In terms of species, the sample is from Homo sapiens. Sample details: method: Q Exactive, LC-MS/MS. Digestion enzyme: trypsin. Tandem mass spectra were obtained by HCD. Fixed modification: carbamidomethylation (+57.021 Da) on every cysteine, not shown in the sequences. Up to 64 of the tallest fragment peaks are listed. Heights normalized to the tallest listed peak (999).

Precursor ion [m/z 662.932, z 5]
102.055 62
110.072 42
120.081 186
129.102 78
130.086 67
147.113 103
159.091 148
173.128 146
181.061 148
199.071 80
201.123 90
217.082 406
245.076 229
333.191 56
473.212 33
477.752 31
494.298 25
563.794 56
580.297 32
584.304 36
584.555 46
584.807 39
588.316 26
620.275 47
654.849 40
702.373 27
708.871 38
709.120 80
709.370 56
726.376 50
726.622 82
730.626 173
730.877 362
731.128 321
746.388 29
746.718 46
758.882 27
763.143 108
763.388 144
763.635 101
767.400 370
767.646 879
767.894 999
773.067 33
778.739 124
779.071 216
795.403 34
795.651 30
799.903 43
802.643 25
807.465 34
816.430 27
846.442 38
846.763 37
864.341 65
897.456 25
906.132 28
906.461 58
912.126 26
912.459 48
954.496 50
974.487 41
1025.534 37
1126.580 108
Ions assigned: [(147.113, "y1"), (333.191, "y2"), (588.316, "y5"), (746.388, "y19+++"), (778.739, "y20+++"), (816.430, "y21+++"), (245.076, "b2"), (864.341, "b8"), (129.102, "y1-H2O"), (130.086, "y1-NH3"), (897.456, "y15-NH3++"), (217.082, "a2"), (102.055, "immonium E"), (110.072, "immonium H"), (120.081, "immonium F"), (159.091, "immonium W"), (746.718, "y19+++ iso1"), (779.071, "y20+++ iso1")]
Possible peptides:
1. DEFSGRGDLPAFHAHRDRGIIFNNGPTWK [very likely]
Mods: none | Elemental formula: C148H216N46O42 | Theoretical neutral mass: 3309.6180 Da | Explained intensity: 27% | Bond coverage: 7 of 28 | From protein: Cytochrome P450 2E1 (CYP2E1, P05181) | Protein positions: 95-123 | Taxon: Homo sapiens | Residues whose order the peaks leave open: D1-E2, F3-D8, A11-N24, G25-T27